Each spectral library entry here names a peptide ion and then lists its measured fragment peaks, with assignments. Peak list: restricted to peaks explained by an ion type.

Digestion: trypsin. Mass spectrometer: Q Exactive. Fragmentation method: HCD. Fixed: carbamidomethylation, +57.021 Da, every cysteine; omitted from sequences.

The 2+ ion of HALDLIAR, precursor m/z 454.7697
110.071	100	H immonium
158.093	5	y1-NH3
175.118	22	y1
181.108	32	a2
185.128	3	internal AL
201.123	7	internal LD-CO
209.103	48	b2
229.116	9	internal LD
246.156	3	y2
300.156	6	internal ALD
304.176	10	b3-H2O
342.203	7	y6-NH3++
413.238	5	internal ALDL
437.212	5	b4
445.761	3	prec-H2O++
472.323	31	y4
587.349	14	y5
700.434	42	y6
771.470	47	y7
Match confidence: 98%

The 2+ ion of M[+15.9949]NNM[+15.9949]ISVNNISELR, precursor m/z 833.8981
175.119	19	y1
186.124	4	internal VN-CO
198.087	7	b2-CH4SO
214.118	71	internal VN
244.075	4	b2-H2O
245.058	8	b2-NH3
262.085	32	b2
288.202	22	y2
312.130	5	b3-CH4SO
359.101	15	b3-NH3
376.127	26	b3
417.246	6	y3
459.163	10	b4-CH4SO
504.277	24	y4
506.137	7	b4-NH3
523.163	27	b4
608.255	6	a5
617.362	10	y5
636.243	4	b5
731.402	13	y6
828.418	5	y7-NH3
845.447	45	y7
944.515	30	y8
1013.532	4	y9-H2O
1031.546	100	y9
1127.601	4	y10-NH3
1144.631	35	y10
1227.660	15	y11-CH4SO
1291.655	7	y11
1341.714	7	y12-CH4SO
1405.704	4	y12
Match confidence: 99%

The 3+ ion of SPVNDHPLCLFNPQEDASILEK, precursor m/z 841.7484
110.071	17	H immonium
120.081	100	F immonium
129.102	32	y1-H2O
130.086	16	y1-NH3
147.113	33	y1
157.097	18	a2
185.092	18	b2
226.119	47	internal PQ
258.145	21	y2-H2O
276.152	14	y2
355.162	19	internal PQE
389.239	23	y3
470.190	24	internal PQED
510.733	56	b9++
556.781	14	y10-NH3++
557.280	16	y10-NH3++ 13C
565.290	95	y10++
589.364	20	y5
622.304	18	y11++
650.285	36	b6
660.390	25	y6
775.422	37	y7
860.424	20	b8
904.461	71	y8
1015.497	16	y9-NH3
1020.459	41	b9
1032.525	19	y9
1111.515	16	y19-H2O++
1129.570	91	y10
1133.544	26	b10
1243.608	16	y11
1280.592	26	b11
1394.648	42	b12
Match confidence: 99%

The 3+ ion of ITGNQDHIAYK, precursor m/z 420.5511
110.071	30	H immonium
129.102	100	y1-H2O
130.086	61	y1-NH3
136.075	47	Y immonium
147.113	78	y1
187.144	20	a2
215.138	14	b2
310.176	27	y2
381.214	21	y3
494.300	15	y4
523.255	11	y9++
631.357	9	y5
Match confidence: 99%